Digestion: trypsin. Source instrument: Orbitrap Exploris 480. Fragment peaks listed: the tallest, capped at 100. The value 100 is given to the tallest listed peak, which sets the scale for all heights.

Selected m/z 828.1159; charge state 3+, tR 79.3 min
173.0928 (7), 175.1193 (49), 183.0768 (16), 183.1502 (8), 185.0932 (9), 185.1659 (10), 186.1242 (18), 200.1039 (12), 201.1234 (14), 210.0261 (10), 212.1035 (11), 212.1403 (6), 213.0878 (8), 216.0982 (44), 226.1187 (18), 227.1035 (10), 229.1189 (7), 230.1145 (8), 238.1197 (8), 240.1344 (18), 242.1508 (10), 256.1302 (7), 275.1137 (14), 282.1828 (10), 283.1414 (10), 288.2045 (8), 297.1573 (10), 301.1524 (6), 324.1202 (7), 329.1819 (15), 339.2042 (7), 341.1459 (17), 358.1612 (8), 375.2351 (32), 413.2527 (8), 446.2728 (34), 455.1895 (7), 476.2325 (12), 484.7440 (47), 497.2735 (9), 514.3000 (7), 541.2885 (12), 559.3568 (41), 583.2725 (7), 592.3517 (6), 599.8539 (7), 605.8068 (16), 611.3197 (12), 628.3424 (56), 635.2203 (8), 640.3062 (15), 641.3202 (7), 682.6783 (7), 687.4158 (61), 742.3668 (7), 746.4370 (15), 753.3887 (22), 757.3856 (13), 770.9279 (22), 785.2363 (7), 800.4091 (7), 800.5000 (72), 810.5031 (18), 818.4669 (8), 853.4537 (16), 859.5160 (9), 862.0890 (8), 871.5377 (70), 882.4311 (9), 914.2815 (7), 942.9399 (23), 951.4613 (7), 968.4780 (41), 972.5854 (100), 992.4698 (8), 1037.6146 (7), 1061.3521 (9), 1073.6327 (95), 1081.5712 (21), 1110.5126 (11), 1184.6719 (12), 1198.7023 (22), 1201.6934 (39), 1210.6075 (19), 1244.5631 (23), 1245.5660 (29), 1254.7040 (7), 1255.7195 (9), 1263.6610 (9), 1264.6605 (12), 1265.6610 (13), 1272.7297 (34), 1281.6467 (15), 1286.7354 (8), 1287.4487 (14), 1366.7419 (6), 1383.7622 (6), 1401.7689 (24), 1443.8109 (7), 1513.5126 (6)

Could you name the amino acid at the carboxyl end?
R (arginine).

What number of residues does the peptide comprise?
The peptide has 22 residues.

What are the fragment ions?
internal TA at 173.0928, y1 at 175.1193, internal AQ at 200.1039, internal SL at 201.1234, internal NP at 212.1035, b2 at 216.0982, internal PQ at 226.1187, internal DI at 229.1189, internal QT at 230.1145, internal QL at 242.1508, internal AQT-18 at 283.1414, y2 at 288.2045, internal AQT at 301.1524, b3 at 329.1819, internal PQD at 341.1459, internal DIE at 358.1612, y3 at 375.2351, internal LK(+57.02)N at 413.2527, y4 at 446.2728, internal NPQD at 455.1895, b8-17^2 at 476.2325, b8^2 at 484.7440, b4-17 at 497.2735, b4 at 514.3000, b9^2 at 541.2885, y5 at 559.3568, internal PQDIE at 583.2725, b10^2 at 605.8068, b5-17 at 611.3197, b5 at 628.3424, b11^2 at 641.3202, y6 at 687.4158, y7 at 800.5000, b7 at 853.4537, y8 at 871.5377, b8-17 at 951.4613, b8 at 968.4780, y9 at 972.5854, y10 at 1073.6327, b9 at 1081.5712, y11-17 at 1184.6719, y11 at 1201.6934, b10 at 1210.6075, y12 at 1272.7297, b11 at 1281.6467, y13-18 at 1383.7622, y13 at 1401.7689

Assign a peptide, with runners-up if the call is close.
SQLK(+57.02)NPQDIEAQTTALQIASLR, 0.90

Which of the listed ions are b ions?
b2, b3, b4, b5, b7, b8, b9, b10 and b11.

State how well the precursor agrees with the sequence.
Referenced to the computed m/z of 828.1135, the error is +2.9 ppm.

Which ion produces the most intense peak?
The annotation at m/z 972.5854 is y9, which stands for the last 9 residues (TALQIASLR), charge 1+.

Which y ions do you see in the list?
y1, y2, y3, y4, y5, y6, y7, y8, y9, y10, y11, y12 and y13.